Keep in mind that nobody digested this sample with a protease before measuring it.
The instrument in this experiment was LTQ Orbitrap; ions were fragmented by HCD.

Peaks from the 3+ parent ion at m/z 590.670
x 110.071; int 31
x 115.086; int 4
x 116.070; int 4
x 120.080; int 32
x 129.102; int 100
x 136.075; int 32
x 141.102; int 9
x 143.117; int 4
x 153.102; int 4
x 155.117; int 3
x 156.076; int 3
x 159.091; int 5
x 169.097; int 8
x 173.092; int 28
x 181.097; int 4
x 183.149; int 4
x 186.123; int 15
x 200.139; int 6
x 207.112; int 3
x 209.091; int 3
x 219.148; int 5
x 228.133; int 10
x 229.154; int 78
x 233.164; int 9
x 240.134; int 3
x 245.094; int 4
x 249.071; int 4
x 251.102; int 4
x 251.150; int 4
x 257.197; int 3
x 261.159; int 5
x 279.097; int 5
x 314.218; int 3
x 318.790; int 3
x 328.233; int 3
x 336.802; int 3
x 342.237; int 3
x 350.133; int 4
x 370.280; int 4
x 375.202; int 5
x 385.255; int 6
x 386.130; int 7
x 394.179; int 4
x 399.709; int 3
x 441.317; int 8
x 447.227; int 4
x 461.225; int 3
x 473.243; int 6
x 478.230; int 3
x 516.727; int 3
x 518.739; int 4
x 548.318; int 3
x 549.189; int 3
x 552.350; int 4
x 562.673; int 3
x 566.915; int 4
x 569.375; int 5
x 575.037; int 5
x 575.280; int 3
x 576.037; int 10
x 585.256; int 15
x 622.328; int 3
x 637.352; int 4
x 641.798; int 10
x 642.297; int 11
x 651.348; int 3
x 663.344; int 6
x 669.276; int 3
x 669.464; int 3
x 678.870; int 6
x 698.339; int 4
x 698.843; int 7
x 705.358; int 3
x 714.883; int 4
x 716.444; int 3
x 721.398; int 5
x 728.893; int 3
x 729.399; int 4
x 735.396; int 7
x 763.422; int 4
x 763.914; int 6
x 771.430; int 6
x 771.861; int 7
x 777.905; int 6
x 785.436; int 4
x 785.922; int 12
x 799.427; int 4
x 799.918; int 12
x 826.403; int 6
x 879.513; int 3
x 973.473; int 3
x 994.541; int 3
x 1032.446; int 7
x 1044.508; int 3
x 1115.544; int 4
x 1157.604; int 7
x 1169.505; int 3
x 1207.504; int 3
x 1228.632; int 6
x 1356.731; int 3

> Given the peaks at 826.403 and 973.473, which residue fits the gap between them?
The gap equals 147.070 and corresponds to phenylalanine (F), which has a residue mass of 147.068.

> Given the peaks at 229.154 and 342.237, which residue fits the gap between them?
Gap 113.083: leucine or isoleucine (L/I), residue mass 113.084.

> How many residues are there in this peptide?
Residues: 15.

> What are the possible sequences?
1) GKKAYDYFQAKKIPI (0.99)

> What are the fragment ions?
229.15: y2 +PI | 342.24: y3 +I | 669.46: y6 +AKK | 728.89: y12 2+ | 186.12: b2 +GK | 314.22: b3 +K | 385.26: b4 +A | 548.32: b5 +Y | 663.34: b6 +D | 826.40: b7 +Y | 973.47: b8 +F | 714.88: b12 2+ | 771.43: b13 2+ +I | 169.10: b2-NH3 | 328.23: internal KKA | 350.13: internal AYD | 370.28: internal KKI | 441.32: internal AKKI | 478.23: internal KAYD | 120.08: imm. F | 136.08: imm. Y | 729.40: y12 2+ 13C

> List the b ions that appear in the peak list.
b2, b3, b4, b5, b6, b7, b8, b12 and b13.

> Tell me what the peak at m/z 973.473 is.
m/z 973.473 is b8: the first 8 residues (GKKAYDYF), charge 1+.